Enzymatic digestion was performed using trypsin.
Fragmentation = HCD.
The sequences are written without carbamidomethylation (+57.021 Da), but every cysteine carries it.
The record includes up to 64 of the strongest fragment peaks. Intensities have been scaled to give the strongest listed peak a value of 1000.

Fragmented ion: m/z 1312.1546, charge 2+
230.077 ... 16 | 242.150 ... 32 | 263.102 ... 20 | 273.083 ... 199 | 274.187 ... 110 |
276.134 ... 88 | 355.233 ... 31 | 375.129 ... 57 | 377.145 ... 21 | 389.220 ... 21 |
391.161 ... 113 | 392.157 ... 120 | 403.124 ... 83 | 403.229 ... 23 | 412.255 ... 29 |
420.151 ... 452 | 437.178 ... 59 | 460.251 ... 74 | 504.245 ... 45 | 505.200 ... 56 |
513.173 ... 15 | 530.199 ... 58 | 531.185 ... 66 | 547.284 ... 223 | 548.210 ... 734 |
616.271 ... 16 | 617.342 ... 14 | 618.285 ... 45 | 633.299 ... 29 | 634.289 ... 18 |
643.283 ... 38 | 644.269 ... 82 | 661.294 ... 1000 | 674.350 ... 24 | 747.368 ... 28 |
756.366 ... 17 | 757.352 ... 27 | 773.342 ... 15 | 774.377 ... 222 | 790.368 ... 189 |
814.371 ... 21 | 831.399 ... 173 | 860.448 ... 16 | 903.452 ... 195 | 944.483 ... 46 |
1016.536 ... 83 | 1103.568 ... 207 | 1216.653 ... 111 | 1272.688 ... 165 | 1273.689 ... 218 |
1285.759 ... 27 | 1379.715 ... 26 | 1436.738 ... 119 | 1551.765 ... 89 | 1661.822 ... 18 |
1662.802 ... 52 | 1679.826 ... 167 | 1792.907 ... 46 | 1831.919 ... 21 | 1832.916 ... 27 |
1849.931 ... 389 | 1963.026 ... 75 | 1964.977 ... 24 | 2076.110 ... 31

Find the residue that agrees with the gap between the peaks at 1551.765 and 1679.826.
With a residue mass of 128.059, glutamine (Q) matches the gap of 128.061.

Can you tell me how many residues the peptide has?
Peptide length = 23 residues.

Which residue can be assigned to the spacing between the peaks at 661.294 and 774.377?
The residue matching the gap of 113.083 is leucine or isoleucine (L/I), residue mass 113.084.

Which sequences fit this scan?
#1 [Carbamyl]-NDFQLIGIQDGYLSLLQDSGEVR (prob. 0.99)

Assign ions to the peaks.
661.294,b5
548.210,b4
420.151,b3
1849.931,y17
547.284,y5
774.377,b6
1103.568,y10
273.083,b2
903.452,y8
790.368,y7
831.399,b7
1679.826,y15
392.157,a3
1436.738,y13
391.161,int. DFQ
1216.653,y11
274.187,y2
1551.765,y14
276.134,int. FQ
403.124,b3-NH3
1016.536,y9
644.269,b5-NH3
1963.026,y18
460.251,y4
531.185,b4-NH3
530.199,b4-H2O
1662.802,y15-NH3
944.483,b8
1792.907,y16
504.245,int. DFQL
643.283,b5-H2O
242.150,int. QL
2076.110,y19
355.233,int. QLI
412.255,int. QLIG
633.299,a5
1832.916,y17-NH3
757.352,b6-NH3
1379.715,y12
403.229,y3
1831.919,y17-H2O
814.371,b7-NH3
389.220,int. FQL
263.102,int. DF
1661.822,y15-H2O
756.366,b6-H2O
773.342,y7-NH3

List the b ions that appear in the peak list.
b2, b3, b4, b5, b6, b7 and b8.

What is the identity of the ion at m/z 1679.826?
That peak, m/z 1679.826, is y15: the last 15 residues (QDGYLSLLQDSGEVR), charge 1+.

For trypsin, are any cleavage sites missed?
No missed sites.

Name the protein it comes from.
Eukaryotic translation initiation factor 5A-1 (EIF5A, P63241), residues 87 to 109.